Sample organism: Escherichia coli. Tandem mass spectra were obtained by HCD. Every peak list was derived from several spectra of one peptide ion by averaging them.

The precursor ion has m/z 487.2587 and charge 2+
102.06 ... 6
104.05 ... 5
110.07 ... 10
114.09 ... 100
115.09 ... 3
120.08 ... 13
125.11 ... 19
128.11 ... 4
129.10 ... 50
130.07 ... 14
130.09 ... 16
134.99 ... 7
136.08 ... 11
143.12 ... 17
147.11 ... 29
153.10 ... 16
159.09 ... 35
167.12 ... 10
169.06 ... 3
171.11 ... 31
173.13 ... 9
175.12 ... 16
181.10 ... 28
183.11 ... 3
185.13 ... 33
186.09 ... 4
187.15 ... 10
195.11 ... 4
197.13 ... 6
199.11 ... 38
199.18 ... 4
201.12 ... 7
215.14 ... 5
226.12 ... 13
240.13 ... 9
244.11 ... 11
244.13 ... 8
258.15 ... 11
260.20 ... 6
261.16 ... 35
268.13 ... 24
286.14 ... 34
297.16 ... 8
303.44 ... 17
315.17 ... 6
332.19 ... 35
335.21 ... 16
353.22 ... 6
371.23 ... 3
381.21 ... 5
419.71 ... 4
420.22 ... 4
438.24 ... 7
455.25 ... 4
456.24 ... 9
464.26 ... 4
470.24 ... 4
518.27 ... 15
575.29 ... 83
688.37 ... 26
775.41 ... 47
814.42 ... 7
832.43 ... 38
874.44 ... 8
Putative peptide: [Acetyl]-VGSLGWANK (99%)
PTMs: acetylation on the N-terminus | Formula: C44H68N12O13 | Bond coverage: 8 of 8 | Organism: Escherichia coli | Stretches of unproven order: none
Fragment annotation: 114.09 -> a1, 575.29 -> y5, 129.10 -> y1-H2O, 775.41 -> y7, 199.11 -> b2, 832.43 -> y8, 159.09 -> imm W, 261.16 -> y2, 332.19 -> y3, 286.14 -> b3, 171.11 -> a2, 147.11 -> y1, 181.10 -> b2-H2O, 688.37 -> y6, 268.13 -> b3-H2O, 130.09 -> y1-NH3, 518.27 -> y4, 244.11 -> internal-GW, 258.15 -> a3, 173.13 -> internal-SL-CO, 456.24 -> b5, 244.13 -> y2-NH3, 814.42 -> y8-H2O, 201.12 -> internal-SL, 438.24 -> b5-H2O, 315.17 -> y3-NH3, 381.21 -> b4-H2O, 186.09 -> internal-AN, 183.11 -> internal-SL-H2O